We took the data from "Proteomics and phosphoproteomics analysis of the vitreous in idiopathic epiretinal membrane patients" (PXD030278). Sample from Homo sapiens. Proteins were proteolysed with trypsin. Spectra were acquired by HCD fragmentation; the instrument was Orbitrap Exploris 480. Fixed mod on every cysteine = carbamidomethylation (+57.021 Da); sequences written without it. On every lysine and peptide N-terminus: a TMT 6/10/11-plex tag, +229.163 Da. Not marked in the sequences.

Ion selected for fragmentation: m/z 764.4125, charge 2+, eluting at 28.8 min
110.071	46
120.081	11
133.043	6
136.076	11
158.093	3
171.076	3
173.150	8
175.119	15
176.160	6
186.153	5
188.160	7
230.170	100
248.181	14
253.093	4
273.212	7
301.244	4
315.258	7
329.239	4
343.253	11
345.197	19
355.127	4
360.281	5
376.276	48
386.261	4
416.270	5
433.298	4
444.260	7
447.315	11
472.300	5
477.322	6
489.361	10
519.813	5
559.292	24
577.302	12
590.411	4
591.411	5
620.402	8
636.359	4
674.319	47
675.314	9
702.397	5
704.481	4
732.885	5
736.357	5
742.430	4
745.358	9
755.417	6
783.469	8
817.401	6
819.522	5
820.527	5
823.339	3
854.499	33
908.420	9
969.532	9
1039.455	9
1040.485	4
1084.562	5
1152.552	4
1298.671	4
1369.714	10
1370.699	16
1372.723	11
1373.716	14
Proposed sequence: DVDN[Deamidated]AYMIK (prob. 0.99)
Calculated mass: 1526.8056 Da; Precursor mass error: +3.2 ppm; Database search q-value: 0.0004; From protein: Keratin, type II cytoskeletal 2 epidermal (KRT2, P35908); Position in protein: 288-296; Observed mass: 1526.810 Da; Order taken from the database: none
Peak assignments: 376.276 (y1); 489.361 (y2); 620.402 (y3); 783.469 (y4); 854.499 (y5); 969.532 (y6); 1084.562 (y7); 345.197 (b1); 444.260 (b2); 559.292 (b3); 674.319 (b4); 745.358 (b5); 908.420 (b6); 1039.455 (b7); 1152.552 (b8); 416.270 (a2); 136.076 (immonium Y); 230.170 (tag ion)